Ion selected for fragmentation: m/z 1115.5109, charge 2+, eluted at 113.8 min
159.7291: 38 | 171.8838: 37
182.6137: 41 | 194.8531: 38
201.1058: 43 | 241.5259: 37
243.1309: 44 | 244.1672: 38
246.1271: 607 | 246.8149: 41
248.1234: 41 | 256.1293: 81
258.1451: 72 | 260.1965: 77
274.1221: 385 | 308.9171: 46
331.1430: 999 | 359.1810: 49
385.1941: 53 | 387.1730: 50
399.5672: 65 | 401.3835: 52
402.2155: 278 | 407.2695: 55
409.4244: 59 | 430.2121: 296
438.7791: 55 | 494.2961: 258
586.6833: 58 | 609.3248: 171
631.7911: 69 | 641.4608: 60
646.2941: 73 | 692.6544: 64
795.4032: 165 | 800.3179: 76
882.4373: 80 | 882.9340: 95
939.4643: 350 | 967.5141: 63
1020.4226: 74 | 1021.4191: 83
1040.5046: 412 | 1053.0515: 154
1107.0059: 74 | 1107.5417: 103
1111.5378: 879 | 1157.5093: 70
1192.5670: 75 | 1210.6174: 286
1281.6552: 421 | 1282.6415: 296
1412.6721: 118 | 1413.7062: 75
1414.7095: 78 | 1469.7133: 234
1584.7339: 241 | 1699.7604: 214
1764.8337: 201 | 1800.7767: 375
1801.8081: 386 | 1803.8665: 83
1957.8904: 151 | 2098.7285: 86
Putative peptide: C(+57.02)LGVTDDGMAVATGSWDSFLK (confidence 99%)
Precursor mass error: -0.4 ppm
Explained intensity: 67%
Backbone bonds with an ion: 18 of 20
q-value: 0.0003
Cleavage: one end was not made by the enzyme
Labelled peaks: 246.1271 a2, 258.1451 internal GVT, 260.1965 y2, 274.1221 b2, 331.1430 b3, 402.2155 a4, 407.2695 y3, 430.2121 b4, 494.2961 y4, 609.3248 y5, 646.2941 b6, 795.4032 y6, 800.3179 b8-H2O, 882.4373 y7, 939.4643 y8, 1020.4226 b10, 1021.4191 b10 iso1, 1040.5046 y9, 1107.0059 precursor-NH3++, 1111.5378 y10, 1210.6174 y11, 1281.6552 y12, 1412.6721 y13, 1469.7133 y14, 1584.7339 y15, 1699.7604 y16

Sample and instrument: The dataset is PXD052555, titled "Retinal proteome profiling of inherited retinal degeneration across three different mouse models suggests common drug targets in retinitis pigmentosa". In terms of species, the sample is from Mus musculus. Conditions of this sample: material: retina; genotype: wild type; health: healthy; time: postnatal day 38; setting: dark rearing to postnatal day 28, then cyclic light rearing for 9 days; sex: female. The digestion used trypsin. Instrument and fragmentation method: Q Exactive, HCD.